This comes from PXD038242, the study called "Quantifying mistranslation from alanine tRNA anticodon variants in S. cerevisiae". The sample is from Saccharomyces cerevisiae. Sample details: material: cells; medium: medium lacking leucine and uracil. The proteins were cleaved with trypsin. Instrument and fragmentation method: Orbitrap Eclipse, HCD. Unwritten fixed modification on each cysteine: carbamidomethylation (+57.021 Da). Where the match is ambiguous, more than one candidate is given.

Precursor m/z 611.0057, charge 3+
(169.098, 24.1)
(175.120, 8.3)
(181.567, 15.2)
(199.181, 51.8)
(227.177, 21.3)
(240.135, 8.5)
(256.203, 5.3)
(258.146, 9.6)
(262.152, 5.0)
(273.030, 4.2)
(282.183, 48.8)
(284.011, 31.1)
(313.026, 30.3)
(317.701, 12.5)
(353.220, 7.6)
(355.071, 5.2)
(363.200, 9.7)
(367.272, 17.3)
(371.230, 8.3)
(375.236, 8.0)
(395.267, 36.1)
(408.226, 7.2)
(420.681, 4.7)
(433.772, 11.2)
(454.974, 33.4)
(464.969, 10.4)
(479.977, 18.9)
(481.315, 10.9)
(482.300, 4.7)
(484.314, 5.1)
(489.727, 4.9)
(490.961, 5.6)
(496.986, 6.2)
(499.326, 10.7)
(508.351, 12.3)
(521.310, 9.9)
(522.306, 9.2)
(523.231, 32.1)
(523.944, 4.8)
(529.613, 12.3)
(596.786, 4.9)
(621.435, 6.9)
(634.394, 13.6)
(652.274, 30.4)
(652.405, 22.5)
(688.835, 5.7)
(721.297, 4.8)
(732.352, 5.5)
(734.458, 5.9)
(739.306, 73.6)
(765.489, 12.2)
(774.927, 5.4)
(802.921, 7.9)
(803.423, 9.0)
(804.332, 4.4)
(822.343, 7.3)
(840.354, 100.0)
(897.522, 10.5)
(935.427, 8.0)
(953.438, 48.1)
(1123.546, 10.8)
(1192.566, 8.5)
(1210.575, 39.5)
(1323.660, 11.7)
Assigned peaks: y1 175.120, y2 262.152, y3 363.200, y4 523.231, y5 652.274, y6 739.306, y7 840.354, y7 2+ 420.681, y8 953.438, y9 1123.546, y10 1210.575, y11 1323.660, y14 2+ 802.921, b2 227.177, b4 395.267, b5 508.351, b6 621.435, y6-H2O 721.297, y7-H2O 822.343, y8-H2O 935.427, y10-H2O 1192.566, y10-H2O 2+ 596.786, a2 199.181, a4 367.272, PA internal 169.098, SK[Acetyl]-H2O internal 240.135, SK[Acetyl] internal 258.146, LPA internal 282.183, ISK[Acetyl]-H2O internal 353.220, ISK[Acetyl] internal 371.230, PALIS internal 482.300, LISK[Acetyl] internal 484.314, PALISK[Acetyl] internal 652.405, y14 2+ isotope 803.423
Candidate peptides:
  ILPALISK[Acetyl]LTSECTSR, probability 99%
Error: +1.7 ppm
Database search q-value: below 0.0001
Protein's organism: Saccharomyces cerevisiae
Observed mass: 1829.995 Da